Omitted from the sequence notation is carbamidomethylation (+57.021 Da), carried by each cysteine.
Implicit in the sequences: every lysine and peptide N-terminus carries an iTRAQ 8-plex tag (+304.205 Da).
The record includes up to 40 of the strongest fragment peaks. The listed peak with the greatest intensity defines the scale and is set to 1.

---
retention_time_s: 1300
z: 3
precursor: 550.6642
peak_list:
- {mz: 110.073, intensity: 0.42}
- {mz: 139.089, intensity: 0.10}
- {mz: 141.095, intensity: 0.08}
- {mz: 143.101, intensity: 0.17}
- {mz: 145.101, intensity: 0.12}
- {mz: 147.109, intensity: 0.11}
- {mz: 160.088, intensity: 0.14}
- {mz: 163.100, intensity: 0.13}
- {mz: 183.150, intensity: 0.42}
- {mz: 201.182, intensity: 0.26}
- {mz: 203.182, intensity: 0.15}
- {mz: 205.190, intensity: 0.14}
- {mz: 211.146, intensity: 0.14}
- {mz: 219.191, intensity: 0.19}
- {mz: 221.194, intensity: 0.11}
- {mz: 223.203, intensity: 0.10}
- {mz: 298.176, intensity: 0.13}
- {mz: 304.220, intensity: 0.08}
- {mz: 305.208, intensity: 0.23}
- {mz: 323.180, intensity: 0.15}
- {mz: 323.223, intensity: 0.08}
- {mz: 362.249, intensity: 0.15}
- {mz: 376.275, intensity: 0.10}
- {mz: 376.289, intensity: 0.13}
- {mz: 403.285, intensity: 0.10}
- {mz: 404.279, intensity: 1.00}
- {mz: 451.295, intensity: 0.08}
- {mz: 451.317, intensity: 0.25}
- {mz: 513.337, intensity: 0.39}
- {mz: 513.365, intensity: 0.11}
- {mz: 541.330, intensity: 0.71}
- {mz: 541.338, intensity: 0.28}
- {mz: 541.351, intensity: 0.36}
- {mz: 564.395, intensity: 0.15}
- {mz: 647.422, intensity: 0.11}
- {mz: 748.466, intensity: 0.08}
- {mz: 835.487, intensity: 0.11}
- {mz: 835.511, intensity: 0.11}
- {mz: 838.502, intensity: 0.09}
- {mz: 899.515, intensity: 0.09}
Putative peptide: VHPISTM[Oxidation]IK
Confidence in the match: confident, 99%
Mods: oxidation on M7 | Formula: C60[13C]14H128N18[15N]2O19S | Theoretical neutral mass: 1648.9796 Da | Bonds covered: 6 of 8 | Protein match: L-lactate dehydrogenase (LDHA, A0ABI7YCM0)
Matched peaks: 404.28 is b1+, 110.07 is imm(H), 513.34 is a2+, 541.34 is b2+, 451.32 is y1+, 564.40 is y2+, 376.29 is a1+, 298.18 is int PIS, 835.51 is y5-CH4SO+, 838.50 is b5+, 899.52 is y5+

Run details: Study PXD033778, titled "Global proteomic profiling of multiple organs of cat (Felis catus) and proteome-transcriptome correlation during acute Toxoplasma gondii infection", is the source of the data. Biological source: Felis catus. Experimental condition: time: 7 days post-infection. The enzyme used for digestion was trypsin. Tandem mass spectra were obtained on TripleTOF 5600.